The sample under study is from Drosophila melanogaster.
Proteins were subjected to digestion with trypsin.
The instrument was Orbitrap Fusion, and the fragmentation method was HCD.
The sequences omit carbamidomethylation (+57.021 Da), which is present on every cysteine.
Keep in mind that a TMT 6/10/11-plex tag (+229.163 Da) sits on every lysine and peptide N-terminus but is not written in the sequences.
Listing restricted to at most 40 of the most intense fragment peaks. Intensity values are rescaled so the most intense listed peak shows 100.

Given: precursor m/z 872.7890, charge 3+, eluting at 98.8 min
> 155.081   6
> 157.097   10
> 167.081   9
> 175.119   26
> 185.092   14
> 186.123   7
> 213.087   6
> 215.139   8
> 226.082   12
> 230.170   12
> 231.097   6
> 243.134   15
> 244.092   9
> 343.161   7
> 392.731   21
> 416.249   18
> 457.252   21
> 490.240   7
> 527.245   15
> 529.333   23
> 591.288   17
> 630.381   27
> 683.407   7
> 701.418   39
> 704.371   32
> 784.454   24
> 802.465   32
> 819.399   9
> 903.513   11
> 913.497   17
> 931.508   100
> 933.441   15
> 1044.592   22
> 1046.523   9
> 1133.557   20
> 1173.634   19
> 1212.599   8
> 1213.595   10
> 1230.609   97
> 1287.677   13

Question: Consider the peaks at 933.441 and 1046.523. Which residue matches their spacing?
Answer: Peak-to-peak difference 113.082; matches leucine or isoleucine (L/I), residue mass 113.084.

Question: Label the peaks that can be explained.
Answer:
y1 +R 175.119
y3 +WE 490.240
y4 +T 591.288
y5 +I 704.371
y6 +D 819.399
y7 +N 933.441
y8 +L 1046.523
y9 +S 1133.557
y10 +P 1230.609
b1 +W 416.249
b2 +L 529.333
b3 +T 630.381
b4 +A 701.418
b5 +T 802.465
b6 +E 931.508
b7 +L 1044.592
b8 +E 1173.634
b9 +N 1287.677
y10-18 1212.599
b4-18 683.407
b5-18 784.454
b6-18 913.497
a6 903.513
int. PS-28 157.097
int. PS-18 167.081
int. PS 185.092
int. TE-18 213.087
int. LT 215.139
int. EN-18 226.082
int. TE 231.097
int. EL 243.134
int. EN 244.092
int. ENV 343.161
int. PSLND 527.245
cleaved tag 230.170
y10-18 isotope 1213.595

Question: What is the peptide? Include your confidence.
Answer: WLTATELENVPSLNDITWER
Posterior probability: 99%

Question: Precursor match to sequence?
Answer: Compared with the calculated m/z (872.7884), the error amounts to +0.7 ppm.